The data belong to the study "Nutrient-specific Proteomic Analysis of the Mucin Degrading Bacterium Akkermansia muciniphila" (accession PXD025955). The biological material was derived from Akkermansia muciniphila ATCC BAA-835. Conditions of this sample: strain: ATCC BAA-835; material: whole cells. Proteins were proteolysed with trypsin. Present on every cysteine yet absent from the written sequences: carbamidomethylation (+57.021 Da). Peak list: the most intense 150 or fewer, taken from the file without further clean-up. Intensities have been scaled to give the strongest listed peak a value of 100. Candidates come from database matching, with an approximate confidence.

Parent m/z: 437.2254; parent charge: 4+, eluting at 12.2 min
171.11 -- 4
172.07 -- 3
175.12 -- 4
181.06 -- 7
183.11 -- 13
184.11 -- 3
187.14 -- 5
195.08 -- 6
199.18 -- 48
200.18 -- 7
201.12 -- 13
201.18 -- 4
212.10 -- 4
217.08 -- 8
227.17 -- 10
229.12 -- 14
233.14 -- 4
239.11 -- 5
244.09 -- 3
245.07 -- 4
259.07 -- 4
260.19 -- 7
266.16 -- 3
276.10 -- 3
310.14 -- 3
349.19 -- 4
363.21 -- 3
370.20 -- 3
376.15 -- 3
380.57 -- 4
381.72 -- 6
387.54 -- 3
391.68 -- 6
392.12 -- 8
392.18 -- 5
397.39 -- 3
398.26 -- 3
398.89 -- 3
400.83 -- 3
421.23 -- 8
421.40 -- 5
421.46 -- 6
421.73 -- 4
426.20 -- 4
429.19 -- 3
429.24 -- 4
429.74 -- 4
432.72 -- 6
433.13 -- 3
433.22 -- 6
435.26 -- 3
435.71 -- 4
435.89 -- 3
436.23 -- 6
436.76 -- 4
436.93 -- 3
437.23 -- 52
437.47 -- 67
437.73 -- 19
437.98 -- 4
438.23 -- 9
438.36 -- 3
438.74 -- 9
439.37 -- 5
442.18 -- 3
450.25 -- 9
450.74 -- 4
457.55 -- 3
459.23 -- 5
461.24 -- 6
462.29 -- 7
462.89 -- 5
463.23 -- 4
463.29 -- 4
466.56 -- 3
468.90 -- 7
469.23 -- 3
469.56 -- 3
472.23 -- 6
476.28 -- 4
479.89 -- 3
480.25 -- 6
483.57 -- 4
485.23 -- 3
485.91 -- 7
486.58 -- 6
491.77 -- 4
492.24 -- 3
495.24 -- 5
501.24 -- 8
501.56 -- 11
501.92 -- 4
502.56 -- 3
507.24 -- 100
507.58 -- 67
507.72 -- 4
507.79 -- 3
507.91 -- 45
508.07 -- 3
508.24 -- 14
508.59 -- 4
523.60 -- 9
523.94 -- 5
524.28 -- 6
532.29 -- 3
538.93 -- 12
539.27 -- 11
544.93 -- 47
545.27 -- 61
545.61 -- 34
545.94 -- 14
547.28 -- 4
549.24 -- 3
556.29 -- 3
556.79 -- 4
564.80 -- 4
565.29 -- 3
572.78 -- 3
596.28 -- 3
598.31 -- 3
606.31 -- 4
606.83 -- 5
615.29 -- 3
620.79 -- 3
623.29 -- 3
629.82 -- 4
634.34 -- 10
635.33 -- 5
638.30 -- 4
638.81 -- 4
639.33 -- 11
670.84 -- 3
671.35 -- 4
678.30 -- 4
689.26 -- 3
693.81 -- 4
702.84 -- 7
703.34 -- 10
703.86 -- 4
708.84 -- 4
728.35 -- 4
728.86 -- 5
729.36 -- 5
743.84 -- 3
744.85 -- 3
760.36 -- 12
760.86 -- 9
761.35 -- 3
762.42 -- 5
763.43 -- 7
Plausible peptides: {"ILDEM[+15.9949]QTHKGDTTLK": "fairly high"}
Formula: C73H124N20O27S; Calculated mass: 1744.8666 Da; Bond coverage: 9 of 14; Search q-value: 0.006; Protein: Bifunctional purine biosynthesis protein PurH (purH, B2URE6); Location: 154-168; Taxon: Akkermansia muciniphila
Marked peaks:
507.24  y13+++
507.58  y13+++ iso1
545.27  y14+++ iso1
199.18  a2
544.93  y14+++
545.61  y14+++ iso2
545.94  y14+++ iso3
760.36  y13++
227.17  b2
634.34  y6
450.25  y8++
760.86  y13++ iso1
260.19  y2
468.90  y12+++
702.84  y12++
462.29  y4
381.72  y7++
432.72  prec-H2O++++
762.42  y7
629.82  y11-NH3++
463.29  y4 iso1
491.77  y9-H2O++
564.80  y10++
556.79  y10-NH3++ iso1
728.35  y13-CH4SO++
670.84  y12-CH4SO++
556.29  y10-NH3++
469.23  y12+++ iso1
743.84  b13++